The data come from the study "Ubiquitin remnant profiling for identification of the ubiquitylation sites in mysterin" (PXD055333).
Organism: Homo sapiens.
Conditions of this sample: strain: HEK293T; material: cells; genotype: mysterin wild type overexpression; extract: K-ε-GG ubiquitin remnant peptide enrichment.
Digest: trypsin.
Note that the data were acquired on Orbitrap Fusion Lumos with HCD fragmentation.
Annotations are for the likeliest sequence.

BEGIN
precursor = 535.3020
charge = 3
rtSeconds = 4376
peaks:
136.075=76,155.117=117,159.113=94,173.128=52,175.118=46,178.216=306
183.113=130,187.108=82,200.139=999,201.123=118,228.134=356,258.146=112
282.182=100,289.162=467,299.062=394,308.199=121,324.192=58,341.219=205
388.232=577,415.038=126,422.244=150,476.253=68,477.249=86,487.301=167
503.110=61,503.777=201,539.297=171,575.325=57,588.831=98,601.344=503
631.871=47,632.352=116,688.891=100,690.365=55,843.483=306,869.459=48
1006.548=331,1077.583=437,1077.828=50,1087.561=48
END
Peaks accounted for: 175.12 [y1+ +R], 289.16 [y3+ +GG], 388.23 [y4+ +V], 487.30 [y5+ +V], 601.34 [y6+ +N], 843.48 [y7+ +K[GG]], 422.24 [y7++], 1006.55 [y8+ +Y], 503.78 [y8++], 1077.58 [y9+ +A], 539.30 [y9++], 588.83 [y10++ +V], 632.35 [y11++ +S], 688.89 [y12++ +L], 228.13 [b2+ +NL], 341.22 [b3+ +L], 324.19 [b3-NH3+], 200.14 [a2+], 159.11 [int. SV-CO], 173.13 [int. LS-CO], 183.11 [int. LS-H2O], 187.11 [int. SV], 201.12 [int. LS], 258.15 [int. SVA], 477.25 [int. AYK[GG]], 136.08 [imm Y]
Assignment: NLLSVAYK[GG]NVVGGR
Reliability: high
Precursor error: -0.0 ppm | Intensity explained: 79% | Backbone bonds with an ion: 11 of 13 | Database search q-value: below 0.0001 | Protein: 14-3-3 protein theta (YWHAQ, P27348) | Protein positions: 42-55 | Taxon: Homo sapiens | Measured neutral mass: 1602.884 Da | Order taken from the database: N1-L2